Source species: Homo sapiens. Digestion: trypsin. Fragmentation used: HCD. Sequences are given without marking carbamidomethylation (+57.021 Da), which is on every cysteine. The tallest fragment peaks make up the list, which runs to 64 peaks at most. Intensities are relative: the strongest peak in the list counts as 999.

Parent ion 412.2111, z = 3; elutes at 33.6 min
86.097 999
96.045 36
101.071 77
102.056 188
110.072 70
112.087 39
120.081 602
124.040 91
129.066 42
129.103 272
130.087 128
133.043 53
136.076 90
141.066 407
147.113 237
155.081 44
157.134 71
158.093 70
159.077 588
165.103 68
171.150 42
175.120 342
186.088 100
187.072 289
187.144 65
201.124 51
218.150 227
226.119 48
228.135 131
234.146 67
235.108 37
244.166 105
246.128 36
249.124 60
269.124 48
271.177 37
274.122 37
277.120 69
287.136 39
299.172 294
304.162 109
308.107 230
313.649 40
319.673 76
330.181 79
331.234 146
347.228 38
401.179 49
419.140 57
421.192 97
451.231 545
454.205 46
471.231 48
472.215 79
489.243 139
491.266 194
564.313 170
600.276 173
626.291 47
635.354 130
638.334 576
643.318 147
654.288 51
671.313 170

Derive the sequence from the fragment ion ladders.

The precursor sits at m/z 412.2111 with charge 3+, so the neutral mass is 1233.611 Da.

y-ion series, C-terminus onward, starting at 19.018 (water plus a proton):
y1 175.120: +156.102 = R
y2 304.162: +129.042 = E
y3 451.231: +147.069 = F
y4 564.313: +113.082 = L/I
y5 635.354: +71.041 = A
MH+ exceeds the last y ion by 599.26, corresponding to a gap, not read here

The b ladder begins at 1.007 (a proton) and is read from the N-terminus:
b? 401.179: +400.172 = a gap, not read here
b? 472.215: +71.036 = A
b? 600.276: +128.061 = Q
b? 671.313: +71.037 = A

Sequence with mass gaps: <400.172>AQALFER. I and L are not distinguished.

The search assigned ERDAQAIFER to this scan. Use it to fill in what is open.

Gap 400.172 -> ERD (400.171)
Calculated mass 1233.610 Da; observed 1233.611 Da.

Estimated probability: 99%
Identified fragments: Imm-L/I 86.097 | Imm-Q 101.071 | a1 102.056 | Imm-R-NH3 112.087 | Imm-F 120.081 | y1-NH3 158.093 | y1 175.120 | y3^2+ 226.119 | b2-NH3 269.124 | y2-NH3 287.136 | y2 304.162 | b3 401.179 | y3 451.231 | b4-H2O 454.205 | int. RDAQ 471.231 | b4 472.215 | y4 564.313 | b5 600.276 | y5 635.354 | a6 643.318 | b6-NH3 654.288 | b6 671.313